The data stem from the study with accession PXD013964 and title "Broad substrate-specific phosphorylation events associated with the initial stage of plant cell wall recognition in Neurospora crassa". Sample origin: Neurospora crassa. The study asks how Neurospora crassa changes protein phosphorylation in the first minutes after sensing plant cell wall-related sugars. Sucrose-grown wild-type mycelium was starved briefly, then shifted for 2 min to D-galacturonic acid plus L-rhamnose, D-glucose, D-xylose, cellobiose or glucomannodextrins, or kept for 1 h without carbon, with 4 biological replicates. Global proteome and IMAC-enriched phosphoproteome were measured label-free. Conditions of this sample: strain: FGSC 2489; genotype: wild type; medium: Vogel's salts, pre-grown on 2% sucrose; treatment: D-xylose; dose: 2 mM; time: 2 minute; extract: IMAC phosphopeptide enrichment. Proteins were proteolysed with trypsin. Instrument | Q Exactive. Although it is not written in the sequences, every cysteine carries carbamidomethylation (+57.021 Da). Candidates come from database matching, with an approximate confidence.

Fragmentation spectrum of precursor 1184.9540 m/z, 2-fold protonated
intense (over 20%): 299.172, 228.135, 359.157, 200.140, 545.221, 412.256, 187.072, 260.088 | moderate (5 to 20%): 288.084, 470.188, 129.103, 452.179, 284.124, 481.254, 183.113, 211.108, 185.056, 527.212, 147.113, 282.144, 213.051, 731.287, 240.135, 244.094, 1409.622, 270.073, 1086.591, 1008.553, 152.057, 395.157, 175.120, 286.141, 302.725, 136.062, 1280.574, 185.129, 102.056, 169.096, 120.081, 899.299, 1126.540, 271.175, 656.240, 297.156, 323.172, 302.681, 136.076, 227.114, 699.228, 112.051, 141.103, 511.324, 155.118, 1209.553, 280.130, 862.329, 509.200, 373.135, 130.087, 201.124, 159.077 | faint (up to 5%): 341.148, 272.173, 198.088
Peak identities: b3 = 299.172; b2 = 228.135; y4-H3PO4 = 359.157; a2 = 200.140; y6-H3PO4 = 545.221; b4 = 412.256; int DA = 187.072; y3-H3PO4 = 260.088; int VT-H2O = 183.113; b2-NH3 = 211.108; b3-NH3 = 282.144; y8-H3PO4 = 731.287; int GEG = 244.094; b13 = 1409.622; int GEV = 286.141; b12 = 1280.574; int LA = 185.129; immonium E = 102.056; a3 = 271.175; b5 = 511.324; y9-H3PO4 = 862.329; int GEGE = 373.135; int VT = 201.124; int DA-CO = 159.077
Sequences that fit:
* NLALVTDDHDDAEMGEGEVS(ph)DG - almost certain, 99%
Mods: phosphorylation on S20
Calculated mass: 2367.9050 Da
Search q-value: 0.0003
Taxon: Neurospora crassa
Neutral mass: 2367.893 Da
Stretches of unproven order: N1-L2, T6-A12, M14-G22